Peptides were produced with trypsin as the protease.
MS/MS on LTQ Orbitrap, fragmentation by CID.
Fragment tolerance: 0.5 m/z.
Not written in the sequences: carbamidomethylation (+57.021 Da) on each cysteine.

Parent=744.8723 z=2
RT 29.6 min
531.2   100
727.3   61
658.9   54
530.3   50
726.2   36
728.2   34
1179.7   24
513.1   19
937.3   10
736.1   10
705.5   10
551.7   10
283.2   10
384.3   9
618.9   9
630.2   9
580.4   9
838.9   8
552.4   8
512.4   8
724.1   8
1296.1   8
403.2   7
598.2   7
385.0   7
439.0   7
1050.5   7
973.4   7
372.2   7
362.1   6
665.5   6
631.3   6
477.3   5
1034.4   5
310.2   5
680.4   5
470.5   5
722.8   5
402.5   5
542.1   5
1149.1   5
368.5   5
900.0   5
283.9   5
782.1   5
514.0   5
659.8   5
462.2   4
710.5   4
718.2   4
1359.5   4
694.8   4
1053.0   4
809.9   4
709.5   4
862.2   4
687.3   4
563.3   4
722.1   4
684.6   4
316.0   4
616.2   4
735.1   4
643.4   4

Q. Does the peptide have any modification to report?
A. None to report.

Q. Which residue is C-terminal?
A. Arginine (R).

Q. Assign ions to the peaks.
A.
403.2  y3
937.3  y7
1050.5  y8
1179.7  y9
658.9  y10^2+
310.2  b3
439.0  b4
552.4  b5
973.4  b8
736.1  parent-H2O^2+

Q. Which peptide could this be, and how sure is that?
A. TAHEIEEYLVER
How sure: 99%

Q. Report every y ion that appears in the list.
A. y3, y7, y8, y9 and y10.

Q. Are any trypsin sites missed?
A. None present.

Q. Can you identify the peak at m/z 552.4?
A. Peak at m/z 552.4, assigned b5: the first 5 residues (TAHEI), charge 1+.

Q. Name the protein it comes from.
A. Protein translocase subunit SecA (secA, A0A2T5IMH3), residues 682 to 693.